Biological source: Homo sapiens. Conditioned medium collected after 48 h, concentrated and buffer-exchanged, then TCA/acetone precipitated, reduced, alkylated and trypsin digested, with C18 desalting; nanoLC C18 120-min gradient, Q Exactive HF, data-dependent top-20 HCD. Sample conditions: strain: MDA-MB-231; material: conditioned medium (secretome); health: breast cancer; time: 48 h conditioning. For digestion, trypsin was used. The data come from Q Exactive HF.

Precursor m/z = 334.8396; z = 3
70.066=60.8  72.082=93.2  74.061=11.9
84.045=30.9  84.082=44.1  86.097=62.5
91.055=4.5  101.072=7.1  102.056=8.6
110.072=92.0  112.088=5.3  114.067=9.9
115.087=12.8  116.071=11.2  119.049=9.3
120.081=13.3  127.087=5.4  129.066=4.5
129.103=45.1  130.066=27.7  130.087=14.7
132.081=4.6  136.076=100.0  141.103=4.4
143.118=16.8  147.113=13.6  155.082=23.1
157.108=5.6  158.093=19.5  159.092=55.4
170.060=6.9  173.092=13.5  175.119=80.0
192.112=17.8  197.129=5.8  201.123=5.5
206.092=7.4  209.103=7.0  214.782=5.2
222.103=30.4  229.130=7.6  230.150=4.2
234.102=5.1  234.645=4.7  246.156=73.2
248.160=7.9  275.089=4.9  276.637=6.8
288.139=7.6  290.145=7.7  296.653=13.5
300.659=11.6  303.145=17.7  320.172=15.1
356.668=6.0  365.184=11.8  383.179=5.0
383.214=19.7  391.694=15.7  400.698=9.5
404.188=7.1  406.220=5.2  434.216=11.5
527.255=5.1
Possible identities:
  YRNWHAR | 95%
Calculated monoisotopic mass: 1001.4944 Da | Error: +2.6 ppm | Species: Homo sapiens | Measured neutral mass: 1001.497 Da | Residues the ladder does not order: Y1-R2
Peak labels:
136.076  immonium Y
110.072  immonium H
175.119  y1
246.156  y2
159.092  immonium W
383.214  y3
158.093  y1-NH3
192.112  y3^2+
303.145  b2-NH3
320.172  b2
434.216  b3
229.130  y2-NH3
209.103  int HA
276.637  y4-NH3^2+
157.108  y1-H2O
112.088  immonium R-NH3
406.220  a3